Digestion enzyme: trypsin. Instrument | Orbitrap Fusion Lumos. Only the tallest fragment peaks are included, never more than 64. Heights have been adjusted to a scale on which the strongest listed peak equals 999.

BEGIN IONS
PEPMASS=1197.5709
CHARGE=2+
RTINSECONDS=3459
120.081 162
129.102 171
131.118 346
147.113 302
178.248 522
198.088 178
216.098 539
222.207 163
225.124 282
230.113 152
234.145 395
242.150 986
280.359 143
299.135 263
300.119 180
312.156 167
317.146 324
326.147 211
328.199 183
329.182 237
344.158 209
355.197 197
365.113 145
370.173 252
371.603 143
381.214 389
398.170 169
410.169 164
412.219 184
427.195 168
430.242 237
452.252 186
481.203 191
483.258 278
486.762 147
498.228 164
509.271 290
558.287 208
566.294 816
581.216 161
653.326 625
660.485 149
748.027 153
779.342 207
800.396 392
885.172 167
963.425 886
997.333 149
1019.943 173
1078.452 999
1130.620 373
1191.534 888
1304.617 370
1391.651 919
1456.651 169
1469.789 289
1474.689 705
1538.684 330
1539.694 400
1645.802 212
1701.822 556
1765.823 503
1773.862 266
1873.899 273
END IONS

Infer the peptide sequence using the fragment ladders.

The precursor ion at m/z 1197.5709 carries charge 2+, so its neutral mass is 2393.127 Da.

y ladder, read from the C-terminal end, beginning with water plus a proton (19.018):
y1 147.113: +128.095 = K
y2 234.145: +87.032 = S
y3 381.214: +147.069 = F
y4 452.252: +71.038 = A
y5 509.271: +57.019 = G
y6 566.294: +57.023 = G
y7 653.326: +87.032 = S
y8 800.396: +147.070 = F
y9 963.425: +163.029 = M(+31.99)
y10 1078.452: +115.027 = D
y11 1191.534: +113.082 = L/I
y12 1304.617: +113.083 = L/I
y13 1391.651: +87.034 = S
y14 1538.684: +147.033 = M(+15.99)
y? 1765.823: +227.139 = a gap that may be A + R, or L/I + N, or Q + V (this step gives no order)
From the last y ion to the intact peptide (MH+): 628.31 = an unresolved gap

b series, N-terminal end first, starting from the mass of a proton (1.007):
b2 242.150: +241.143 = a gap that may be L/I + Q (this step gives no order)
b3 329.182: +87.032 = S
b5 558.287: +229.105 = a gap that may be Q + T (this step gives no order)

Across the two ladders, b 558.287 to the complement of y 1765.823: 71.03 = A

From these steps alone: {241.143}S{229.105}A{227.139}M(ox)SLLDM(diox)FSGGAFSK. L is written for L/I.

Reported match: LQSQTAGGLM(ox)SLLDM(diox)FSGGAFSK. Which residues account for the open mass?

Gap 241.143 -> LQ (241.143)
Gap 229.105 -> QT (229.106)
Gap 227.139 -> GGL (227.127)
Peptide mass: 2393.124 Da (calculated).

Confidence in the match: highly likely
Annotated peaks: y10 (1078.45) | b2 (242.15) | y13 (1391.65) | y11 (1191.53) | y9 (963.43) | y6 (566.29) | y14-CH4SO (1474.69) | y7 (653.33) | y17-CH4SO (1701.82) | QS internal (216.10) | y17 (1765.82) | y14 M+1 (1539.69) | y2 (234.15) | y8 (800.40) | y3 (381.21) | y12 (1304.62) | y14 (1538.68) | SQT internal (317.15) | y1 (147.11) | y5 (509.27) | b2-NH3 (225.12) | y19-CH4SO (1873.90) | SQT-H2O internal (299.14) | b3 (329.18) | QSQ-H2O internal (326.15) | QSQ internal (344.16) | b5 (558.29) | y4 (452.25) | QS-H2O internal (198.09) | y1-H2O (129.10) | b3-NH3 (312.16) | imm F (120.08) | QT internal (230.11)